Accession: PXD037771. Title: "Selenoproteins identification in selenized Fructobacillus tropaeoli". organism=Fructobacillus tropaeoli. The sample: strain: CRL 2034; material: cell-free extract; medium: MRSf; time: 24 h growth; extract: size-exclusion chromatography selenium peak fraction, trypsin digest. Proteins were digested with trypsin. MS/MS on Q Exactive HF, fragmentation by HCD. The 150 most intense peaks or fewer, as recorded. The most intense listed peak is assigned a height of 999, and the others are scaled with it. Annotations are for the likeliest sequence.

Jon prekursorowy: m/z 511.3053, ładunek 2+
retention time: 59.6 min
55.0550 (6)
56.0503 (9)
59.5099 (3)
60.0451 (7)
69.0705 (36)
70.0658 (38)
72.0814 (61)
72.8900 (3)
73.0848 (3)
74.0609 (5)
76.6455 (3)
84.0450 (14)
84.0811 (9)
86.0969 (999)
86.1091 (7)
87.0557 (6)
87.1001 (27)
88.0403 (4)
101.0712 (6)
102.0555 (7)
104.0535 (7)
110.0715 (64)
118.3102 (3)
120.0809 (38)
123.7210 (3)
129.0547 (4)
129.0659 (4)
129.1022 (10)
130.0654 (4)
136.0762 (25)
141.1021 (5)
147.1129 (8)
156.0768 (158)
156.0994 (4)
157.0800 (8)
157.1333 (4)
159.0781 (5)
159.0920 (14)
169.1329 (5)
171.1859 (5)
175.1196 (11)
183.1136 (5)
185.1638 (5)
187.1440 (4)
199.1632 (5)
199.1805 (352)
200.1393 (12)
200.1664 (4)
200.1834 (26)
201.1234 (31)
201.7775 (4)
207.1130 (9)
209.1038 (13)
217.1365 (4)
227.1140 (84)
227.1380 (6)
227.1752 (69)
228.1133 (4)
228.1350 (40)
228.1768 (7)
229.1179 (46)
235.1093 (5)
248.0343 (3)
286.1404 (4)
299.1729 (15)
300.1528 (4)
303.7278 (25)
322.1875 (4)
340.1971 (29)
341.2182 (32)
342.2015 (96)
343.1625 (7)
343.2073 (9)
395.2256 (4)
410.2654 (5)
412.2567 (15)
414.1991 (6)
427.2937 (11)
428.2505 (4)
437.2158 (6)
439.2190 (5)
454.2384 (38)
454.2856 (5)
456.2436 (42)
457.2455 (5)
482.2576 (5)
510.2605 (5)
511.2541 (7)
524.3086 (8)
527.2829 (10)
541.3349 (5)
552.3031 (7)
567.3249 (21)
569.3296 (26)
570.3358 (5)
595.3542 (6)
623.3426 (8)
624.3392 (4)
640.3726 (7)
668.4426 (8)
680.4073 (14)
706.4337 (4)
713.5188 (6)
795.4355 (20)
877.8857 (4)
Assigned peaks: 156.0768 [y(1) +H], 227.1140 [y(2) +A], 340.1971 [y(3) +L], 454.2384 [y(4) +N], 567.3249 [y(5) +I], 680.4073 [y(6) +L], 795.4355 [y(7) +D], 227.1752 [b(2) +II], 342.2015 [b(3) +D], 209.1038 [y(2)-H2O], 322.1875 [y(3)-H2O], 437.2158 [y(4)-NH3], 199.1805 [a(2)], 200.1393 [int IN-CO], 201.1234 [int ID-CO], 228.1350 [int IN], 229.1179 [int ID], 299.1729 [int NLA], 341.2182 [int LIN], 412.2567 [int INLA], 456.2436 [int DLIN], 86.0969 [Imm-L/I], 87.0557 [Imm-N], 88.0403 [Imm-D], 110.0715 [Imm-H], 87.1001 [Imm-L/I isotope], 157.0800 [y(1) isotope], 200.1834 [a(2) isotope], 228.1768 [b(2) isotope], 343.2073 [b(3) isotope], 457.2455 [int DLIN isotope]
Potential peptides:
1) IIDLINLAH [very strong]
Mods: none
Elemental formula: C47H80N12O13
Precursor error: -0.7 ppm
Cleavages seen: 7 of 8
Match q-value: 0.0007
Protein: P-type Cu(+) transporter (FTRO_0100060, A0A3F3HHY2)
Organism: Fructobacillus tropaeoli
Precursor neutral mass: 1020.596 Da
Specificity: one end was not made by the enzyme